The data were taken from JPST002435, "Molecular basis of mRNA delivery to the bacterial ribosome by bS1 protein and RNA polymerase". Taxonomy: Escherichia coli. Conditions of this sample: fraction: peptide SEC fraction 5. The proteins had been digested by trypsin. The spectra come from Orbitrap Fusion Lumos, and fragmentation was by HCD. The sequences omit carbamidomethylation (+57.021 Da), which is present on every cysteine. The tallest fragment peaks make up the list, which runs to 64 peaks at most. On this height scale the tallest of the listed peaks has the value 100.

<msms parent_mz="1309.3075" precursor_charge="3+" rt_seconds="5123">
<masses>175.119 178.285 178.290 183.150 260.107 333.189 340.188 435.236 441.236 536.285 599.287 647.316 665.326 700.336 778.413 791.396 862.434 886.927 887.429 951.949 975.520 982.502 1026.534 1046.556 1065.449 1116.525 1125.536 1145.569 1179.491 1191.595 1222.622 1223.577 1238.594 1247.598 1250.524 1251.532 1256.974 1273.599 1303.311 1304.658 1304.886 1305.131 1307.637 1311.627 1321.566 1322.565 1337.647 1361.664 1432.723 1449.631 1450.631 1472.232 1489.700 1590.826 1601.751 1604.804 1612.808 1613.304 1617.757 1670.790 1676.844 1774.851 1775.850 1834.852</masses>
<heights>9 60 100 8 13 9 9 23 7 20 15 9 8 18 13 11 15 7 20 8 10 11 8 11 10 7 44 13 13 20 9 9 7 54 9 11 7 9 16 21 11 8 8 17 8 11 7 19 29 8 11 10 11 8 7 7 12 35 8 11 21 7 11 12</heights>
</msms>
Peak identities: 791.396 is y6, 862.434 is y7, 975.520 is y8, 1026.534 is b10-H2O, 1046.556 is y9, 1116.525 is y20-H2O++, 1125.536 is y20++, 1238.594 is y22-H2O++, 1247.598 is y22++, 1303.311 is p-H2O+++, 1304.658 is b12, 1311.627 is y23++, 1361.664 is y12, 1432.723 is b13, 1676.844 is b15
Best hit: VLCGITADTIM[Oxidation]LQPFPQYDASQVDEAALADTEWLK (very likely)
Modifications: oxidation on M11
Chemical formula: C174H269N41O58S2
Calculated mass: 3924.8802 Da
Explained intensity: 29%
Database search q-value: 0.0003
Taxon: Escherichia coli
Order not shown by the fragments: V1-L12, P14-F15, P16-V23, D24-A26, D30-K35